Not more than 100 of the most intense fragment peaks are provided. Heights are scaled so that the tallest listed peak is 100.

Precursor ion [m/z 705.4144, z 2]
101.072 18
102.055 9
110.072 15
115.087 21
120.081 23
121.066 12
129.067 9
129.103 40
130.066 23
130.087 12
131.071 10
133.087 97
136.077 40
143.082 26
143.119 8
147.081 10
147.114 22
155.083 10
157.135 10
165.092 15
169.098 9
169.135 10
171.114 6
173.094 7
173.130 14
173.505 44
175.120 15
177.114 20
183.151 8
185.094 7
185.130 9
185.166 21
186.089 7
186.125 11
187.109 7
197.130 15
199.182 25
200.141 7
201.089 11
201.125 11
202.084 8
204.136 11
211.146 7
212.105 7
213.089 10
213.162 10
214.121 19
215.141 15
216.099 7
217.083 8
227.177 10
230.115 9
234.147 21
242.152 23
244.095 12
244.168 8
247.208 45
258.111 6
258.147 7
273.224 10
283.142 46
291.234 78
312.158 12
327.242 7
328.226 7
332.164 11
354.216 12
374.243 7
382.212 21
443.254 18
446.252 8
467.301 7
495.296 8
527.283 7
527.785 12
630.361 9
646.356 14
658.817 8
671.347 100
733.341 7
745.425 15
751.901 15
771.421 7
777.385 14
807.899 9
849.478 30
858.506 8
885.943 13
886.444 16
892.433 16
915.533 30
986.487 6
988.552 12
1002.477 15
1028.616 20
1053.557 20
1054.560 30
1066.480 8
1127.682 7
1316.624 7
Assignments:
| m/z | ion |
|---|---|
| 101.072 | imm(Q) |
| 129.103 | y1-H2O |
| 130.087 | y1-NH3 |
| 147.114 | y1 |
| 155.083 | b2 |
| 186.125 | y2-H2O |
| 187.109 | y2-NH3 |
| 204.136 | y2 |
| 283.142 | b3 |
| 354.216 | a4 |
| 374.243 | y4 |
| 382.212 | b4 |
| 467.301 | a5 |
| 495.296 | b5 |
| 646.356 | y7 |
| 745.425 | y8 |
| 858.506 | y9 |
| 915.533 | y10 |
| 1028.616 | y11 |
| 1127.682 | y12 |
Best candidate: PGQVLGLVGTNGIGK, 90%
Mods: none; Mass error: +7.4 ppm; Explained intensity: 20%; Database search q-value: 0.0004; From protein: Translation initiation factor RLI1 (RLI1, Q03195); Protein's organism: Saccharomyces cerevisiae; Observed mass: 1408.814 Da; Order not fixed by the main ion series: P1-G2, G9-N11, G12-I13

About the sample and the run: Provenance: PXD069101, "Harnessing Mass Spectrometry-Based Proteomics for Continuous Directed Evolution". The sample under study is from Saccharomyces cerevisiae. Sample details: method: nano C18 LC, Orbitrap Fusion DDA, label-free. Proteolysis: trypsin. For these spectra the fragmentation method was HCD.